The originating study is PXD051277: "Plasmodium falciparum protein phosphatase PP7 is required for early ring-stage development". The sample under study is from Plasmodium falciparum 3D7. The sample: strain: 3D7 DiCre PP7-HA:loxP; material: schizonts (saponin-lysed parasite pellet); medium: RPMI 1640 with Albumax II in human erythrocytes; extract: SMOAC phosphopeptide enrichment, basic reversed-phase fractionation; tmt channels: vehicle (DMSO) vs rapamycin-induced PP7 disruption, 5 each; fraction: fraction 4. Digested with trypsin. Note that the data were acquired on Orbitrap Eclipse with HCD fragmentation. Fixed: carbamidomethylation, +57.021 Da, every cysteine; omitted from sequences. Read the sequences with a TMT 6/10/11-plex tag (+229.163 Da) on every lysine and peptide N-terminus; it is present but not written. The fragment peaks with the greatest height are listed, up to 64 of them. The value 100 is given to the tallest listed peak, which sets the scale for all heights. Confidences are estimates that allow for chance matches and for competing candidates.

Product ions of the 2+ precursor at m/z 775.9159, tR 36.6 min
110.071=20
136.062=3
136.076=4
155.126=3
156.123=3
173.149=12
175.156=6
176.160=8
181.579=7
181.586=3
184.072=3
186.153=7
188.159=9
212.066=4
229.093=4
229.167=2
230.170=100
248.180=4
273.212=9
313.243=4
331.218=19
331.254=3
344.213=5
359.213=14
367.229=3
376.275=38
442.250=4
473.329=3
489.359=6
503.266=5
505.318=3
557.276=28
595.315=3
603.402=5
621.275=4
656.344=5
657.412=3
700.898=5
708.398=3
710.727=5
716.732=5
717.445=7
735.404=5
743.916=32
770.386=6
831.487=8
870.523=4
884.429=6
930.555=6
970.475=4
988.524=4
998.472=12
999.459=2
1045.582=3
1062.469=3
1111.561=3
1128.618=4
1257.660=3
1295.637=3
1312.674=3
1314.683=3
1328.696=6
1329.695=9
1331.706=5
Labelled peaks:
230.170 → whole tag
376.275 → y1
743.916 → precursor-CH4SO^2
557.276 → b3-CH4SO
331.218 → a1
359.213 → b1
998.472 → b7-CH4SO
831.487 → y5
717.445 → y4
884.429 → b6-CH4SO
930.555 → y6
770.386 → b5-CH4SO
489.359 → y2
656.344 → b4-CH4SO
603.402 → y3
1128.618 → y8-CH4SO
621.275 → b3
442.250 → b2-CH4SO
1111.561 → b8-CH4SO
1045.582 → y7
1062.469 → b7
Sequence: EM(+15.99)DVNNNIK 99%
Modified residues: oxidation on M2
Monoisotopic mass: 1549.8176 Da
Precursor error: -0.2 ppm
Intensity explained: 60%
Protein's organism: Plasmodium falciparum